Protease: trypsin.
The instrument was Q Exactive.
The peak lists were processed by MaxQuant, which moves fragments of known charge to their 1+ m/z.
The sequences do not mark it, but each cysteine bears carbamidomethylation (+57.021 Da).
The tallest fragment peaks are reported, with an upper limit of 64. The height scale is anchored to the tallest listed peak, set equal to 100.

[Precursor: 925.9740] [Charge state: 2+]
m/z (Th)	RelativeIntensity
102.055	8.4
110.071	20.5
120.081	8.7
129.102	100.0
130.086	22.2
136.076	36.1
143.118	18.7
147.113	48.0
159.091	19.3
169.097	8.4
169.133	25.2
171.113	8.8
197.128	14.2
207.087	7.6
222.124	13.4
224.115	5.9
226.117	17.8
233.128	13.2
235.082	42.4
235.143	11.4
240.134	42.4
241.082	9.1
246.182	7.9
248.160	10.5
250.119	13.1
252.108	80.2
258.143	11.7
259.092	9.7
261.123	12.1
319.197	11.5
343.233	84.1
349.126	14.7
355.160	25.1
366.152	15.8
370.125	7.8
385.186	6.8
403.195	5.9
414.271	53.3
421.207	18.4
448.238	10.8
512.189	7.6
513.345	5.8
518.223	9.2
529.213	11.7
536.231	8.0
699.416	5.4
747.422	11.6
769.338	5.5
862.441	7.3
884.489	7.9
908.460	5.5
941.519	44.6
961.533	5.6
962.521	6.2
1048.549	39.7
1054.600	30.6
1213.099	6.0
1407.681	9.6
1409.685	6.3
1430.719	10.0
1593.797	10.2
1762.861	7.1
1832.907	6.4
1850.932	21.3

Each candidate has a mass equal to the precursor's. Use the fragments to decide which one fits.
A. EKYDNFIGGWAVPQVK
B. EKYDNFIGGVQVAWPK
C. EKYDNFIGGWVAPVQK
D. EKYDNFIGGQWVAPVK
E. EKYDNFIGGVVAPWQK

Final answer: D, EKYDNFIGGQWVAPVK. Matching b and y ions: 10 for A, 9 for B, 9 for C, 14 for D and 9 for E.

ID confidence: 99%
Assigned peaks:
| m/z | ion |
|---|---|
| 102.055 | a1 |
| 120.081 | immonium F |
| 129.102 | y1-H2O |
| 130.086 | y1-NH3 |
| 136.076 | immonium Y |
| 143.118 | internal-IG-CO |
| 147.113 | y1 |
| 159.091 | immonium W |
| 169.097 | internal-AP |
| 169.133 | internal-PV-CO |
| 171.113 | internal-IG |
| 197.128 | internal-PV |
| 240.134 | b2-H2O |
| 246.182 | y2 |
| 258.143 | b2 |
| 343.233 | y3 |
| 403.195 | b3-H2O |
| 414.271 | y4 |
| 421.207 | b3 |
| 513.345 | y5 |
| 518.223 | b4-H2O |
| 536.231 | b4 |
| 699.416 | y6 |
| 884.489 | y8 |
| 941.519 | y9 |
| 1054.600 | y10 |
| 1430.719 | y13 |
| 1593.797 | y14 |
| 1850.932 | precursor |